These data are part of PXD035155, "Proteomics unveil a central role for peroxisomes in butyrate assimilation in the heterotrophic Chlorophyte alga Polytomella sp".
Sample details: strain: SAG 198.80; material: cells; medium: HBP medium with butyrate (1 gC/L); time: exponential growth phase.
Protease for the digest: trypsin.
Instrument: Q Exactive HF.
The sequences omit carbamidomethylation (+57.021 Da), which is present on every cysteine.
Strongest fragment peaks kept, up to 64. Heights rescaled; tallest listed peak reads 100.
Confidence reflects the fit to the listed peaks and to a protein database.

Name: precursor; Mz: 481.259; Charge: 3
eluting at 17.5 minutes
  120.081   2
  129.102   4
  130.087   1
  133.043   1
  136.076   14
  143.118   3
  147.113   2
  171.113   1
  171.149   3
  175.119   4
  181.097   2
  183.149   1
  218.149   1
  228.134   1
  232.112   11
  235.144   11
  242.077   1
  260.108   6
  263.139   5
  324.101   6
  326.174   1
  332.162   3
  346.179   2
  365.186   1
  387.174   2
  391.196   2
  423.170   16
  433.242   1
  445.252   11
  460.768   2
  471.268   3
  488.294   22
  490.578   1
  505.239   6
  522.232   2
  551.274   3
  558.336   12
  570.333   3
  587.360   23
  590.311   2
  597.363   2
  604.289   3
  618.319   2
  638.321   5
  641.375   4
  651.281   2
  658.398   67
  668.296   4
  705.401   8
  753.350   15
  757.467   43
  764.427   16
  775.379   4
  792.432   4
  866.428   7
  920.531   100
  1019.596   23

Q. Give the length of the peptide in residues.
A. Residues: 12.

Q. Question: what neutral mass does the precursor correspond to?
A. Computed: 1440.755 Da. Method: (m/z − 1.00728) × 3.

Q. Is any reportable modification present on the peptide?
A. No modification to report.

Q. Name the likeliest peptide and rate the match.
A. VYCVYVAVGQKR
ID confidence: 0.99

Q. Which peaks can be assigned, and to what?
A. 920.531 y_8, 658.398 y_6, 757.467 y_7, 587.360 y_5, 1019.596 y_9, 488.294 y_4, 423.170 b_3, 136.076 Imm-Y, 232.112 int(CV-28), 235.144 a_2, 260.108 int(CV), 324.101 int(YC), 263.139 b_2, 175.119 y_1, 641.375 y_6-17, 143.118 int(VA-28), 570.333 y_5-17, 471.268 y_4-17, 460.768 y_8^2, 522.232 b_4, 171.113 int(VA), 133.043 Imm-C(cam), 433.242 int(VYVA), 228.134 int(AVG)

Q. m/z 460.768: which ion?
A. What appears at m/z 460.768 is y_8^2, namely the last 8 residues (YVAVGQKR), charge 2+.

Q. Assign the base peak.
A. The signal at m/z 920.531 corresponds to y_8, namely the last 8 residues (YVAVGQKR), charge 1+.